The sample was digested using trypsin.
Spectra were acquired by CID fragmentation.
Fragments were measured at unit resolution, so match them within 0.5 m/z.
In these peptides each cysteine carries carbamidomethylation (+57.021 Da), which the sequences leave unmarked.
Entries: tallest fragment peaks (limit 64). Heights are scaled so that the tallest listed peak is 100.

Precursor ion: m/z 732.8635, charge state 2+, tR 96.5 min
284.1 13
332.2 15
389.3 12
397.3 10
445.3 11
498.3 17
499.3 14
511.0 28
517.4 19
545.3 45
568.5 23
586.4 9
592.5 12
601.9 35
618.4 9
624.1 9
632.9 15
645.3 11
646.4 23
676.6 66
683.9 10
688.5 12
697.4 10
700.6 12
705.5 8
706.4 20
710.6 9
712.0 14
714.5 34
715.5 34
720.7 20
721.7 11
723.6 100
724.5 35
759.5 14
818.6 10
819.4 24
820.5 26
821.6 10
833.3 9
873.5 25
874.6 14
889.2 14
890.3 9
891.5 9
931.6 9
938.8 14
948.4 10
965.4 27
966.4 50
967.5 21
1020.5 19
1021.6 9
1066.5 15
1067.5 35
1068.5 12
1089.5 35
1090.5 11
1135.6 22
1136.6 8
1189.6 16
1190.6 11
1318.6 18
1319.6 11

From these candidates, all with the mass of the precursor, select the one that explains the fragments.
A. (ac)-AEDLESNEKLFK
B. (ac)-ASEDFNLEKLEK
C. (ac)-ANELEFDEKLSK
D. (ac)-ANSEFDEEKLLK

B
Count the b and y ions that match: 4 for A, 18 for B, 3 for C and 7 for D.

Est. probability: 99%
Peak identities:
precursor-H2O 2+: 723.6
y11 2+: 676.6
y8 2+: 511.0
y7: 873.5
b7: 819.4
y9 2+: 568.5
y5: 646.4
y9: 1135.6
b6: 706.4
y8: 1020.5
y4: 517.4
b11: 1318.6
b10: 1189.6
y10 2+: 632.9
y7 M+1: 874.6
y6: 759.5
y3: 389.3
b10 M+1: 1190.6
b4: 445.3
b11 M+1: 1319.6
b8: 948.4
y8 M+1: 1021.6
y9 M+1: 1136.6